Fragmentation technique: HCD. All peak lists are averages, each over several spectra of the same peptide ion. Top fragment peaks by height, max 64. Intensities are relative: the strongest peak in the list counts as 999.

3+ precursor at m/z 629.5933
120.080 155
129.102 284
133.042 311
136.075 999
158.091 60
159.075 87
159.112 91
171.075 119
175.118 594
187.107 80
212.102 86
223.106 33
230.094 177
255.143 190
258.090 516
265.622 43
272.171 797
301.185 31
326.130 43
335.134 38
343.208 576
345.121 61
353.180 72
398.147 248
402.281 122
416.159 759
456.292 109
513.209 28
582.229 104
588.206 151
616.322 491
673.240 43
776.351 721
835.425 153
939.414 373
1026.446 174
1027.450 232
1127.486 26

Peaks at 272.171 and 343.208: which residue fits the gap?
The interval measures 71.037 and matches alanine (A), residue mass 71.037.

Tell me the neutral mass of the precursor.
In daltons, 1885.758, from (m/z − 1.00728) × 3.

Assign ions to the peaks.
175.118	y1 +R
272.171	y2 +P
343.208	y3 +A
456.292	y4 +L
616.322	y5 +C[Carbamidomethyl]
776.351	y6 +C[Carbamidomethyl]
939.414	y7 +Y
1026.446	y8 +S
1127.486	y9 +T
258.090	b2 +PC[Carbamidomethyl]
345.121	b3 +S
416.159	b4 +A
513.209	b5 +P
673.240	b6 +C[Carbamidomethyl]
158.091	y1-NH3
255.143	y2-NH3
398.147	b4-H2O
230.094	a2
159.075	internal-SA
133.042	immonium C(cam)
136.075	immonium Y

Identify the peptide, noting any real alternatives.
PC[Carbamidomethyl]SAPC[Carbamidomethyl]STSYC[Carbamidomethyl]C[Carbamidomethyl]LAPR
ID confidence: very high, 99%